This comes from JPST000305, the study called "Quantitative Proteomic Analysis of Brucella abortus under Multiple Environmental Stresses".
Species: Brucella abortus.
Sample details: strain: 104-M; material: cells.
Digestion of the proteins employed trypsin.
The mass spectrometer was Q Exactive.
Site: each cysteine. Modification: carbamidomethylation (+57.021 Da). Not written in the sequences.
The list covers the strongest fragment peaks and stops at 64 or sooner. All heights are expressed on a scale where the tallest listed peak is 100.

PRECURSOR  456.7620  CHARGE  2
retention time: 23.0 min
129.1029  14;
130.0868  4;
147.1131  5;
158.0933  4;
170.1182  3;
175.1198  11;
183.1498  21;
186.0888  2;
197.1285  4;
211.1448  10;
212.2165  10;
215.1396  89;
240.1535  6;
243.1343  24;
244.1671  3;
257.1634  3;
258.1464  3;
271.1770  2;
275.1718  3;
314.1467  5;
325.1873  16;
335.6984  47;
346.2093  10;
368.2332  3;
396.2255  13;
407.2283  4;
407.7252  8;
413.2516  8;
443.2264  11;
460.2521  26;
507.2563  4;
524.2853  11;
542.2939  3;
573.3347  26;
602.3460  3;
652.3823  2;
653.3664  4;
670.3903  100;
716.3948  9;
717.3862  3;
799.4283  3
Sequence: LEPLNAQK 99%
Modifications: none
Molecular formula: C40H69N11O13
Calculated mass: 911.5076 Da
Intensity explained: 84%
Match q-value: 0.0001
Protein match: Acetyltransferase, GNAT family (BruAb2_0091, Q579Z2)
Position in protein: 25-32
Taxon: Brucella abortus
Neutral mass: 911.509 Da
Fragment ions: y1-H2O = 129.1029, y1-NH3 = 130.0868, y1 = 147.1131, internal NA-CO = 158.0933, internal PL-CO = 183.1498, internal NA = 186.0888, internal PL = 211.1448, a2 = 215.1396, b2 = 243.1343, y2-H2O = 257.1634, y2-NH3 = 258.1464, y2 = 275.1718, internal NAQ = 314.1467, internal PLN = 325.1873, y6++ = 335.6984, y3 = 346.2093, internal PLNA = 396.2255, y4-NH3 = 443.2264, y4 = 460.2521, internal PLNAQ = 524.2853, y5 = 573.3347, y6-NH3 = 653.3664, y6 = 670.3903, y7 = 799.4283